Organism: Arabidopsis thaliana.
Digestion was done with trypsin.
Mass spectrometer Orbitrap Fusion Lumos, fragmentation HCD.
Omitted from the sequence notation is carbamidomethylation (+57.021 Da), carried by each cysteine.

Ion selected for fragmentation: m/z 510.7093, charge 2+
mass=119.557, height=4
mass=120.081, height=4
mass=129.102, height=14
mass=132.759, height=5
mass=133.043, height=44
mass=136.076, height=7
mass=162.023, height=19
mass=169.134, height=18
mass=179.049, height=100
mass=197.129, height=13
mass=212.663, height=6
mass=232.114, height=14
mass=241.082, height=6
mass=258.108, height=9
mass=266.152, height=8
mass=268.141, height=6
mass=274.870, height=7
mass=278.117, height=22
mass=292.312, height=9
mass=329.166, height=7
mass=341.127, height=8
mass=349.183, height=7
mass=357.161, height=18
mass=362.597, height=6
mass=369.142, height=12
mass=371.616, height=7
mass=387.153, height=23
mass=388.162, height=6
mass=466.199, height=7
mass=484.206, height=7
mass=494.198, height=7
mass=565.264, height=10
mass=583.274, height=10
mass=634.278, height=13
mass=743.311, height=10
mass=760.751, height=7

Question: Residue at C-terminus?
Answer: C (cysteine).

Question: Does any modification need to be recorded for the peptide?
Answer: Modifications to report: none.

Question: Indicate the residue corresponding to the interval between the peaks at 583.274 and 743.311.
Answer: Subtraction gives 160.037, which matches the residue mass of cysteine (C) with carbamidomethylation (160.031).

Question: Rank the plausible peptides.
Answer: QEEPVCVC
Confidence: near certain

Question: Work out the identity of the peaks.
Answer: 179.049 y1, 278.117 y2, 634.278 y5, 258.108 b2, 387.153 b3, 484.206 b4, 583.274 b5, 743.311 b6, 241.082 b2-NH3, 369.142 b3-H2O, 466.199 b4-H2O, 565.264 b5-H2O, 169.134 internal PV-CO, 197.129 internal PV, 357.161 internal PVC, 133.043 immonium C(cam)

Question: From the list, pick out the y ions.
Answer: y1, y2 and y5.

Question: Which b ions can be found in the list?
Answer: b2, b3, b4, b5 and b6.

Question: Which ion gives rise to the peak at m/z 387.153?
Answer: The peak at m/z 387.153 is assigned to b3, which represents the first 3 residues (QEE), charge 1+.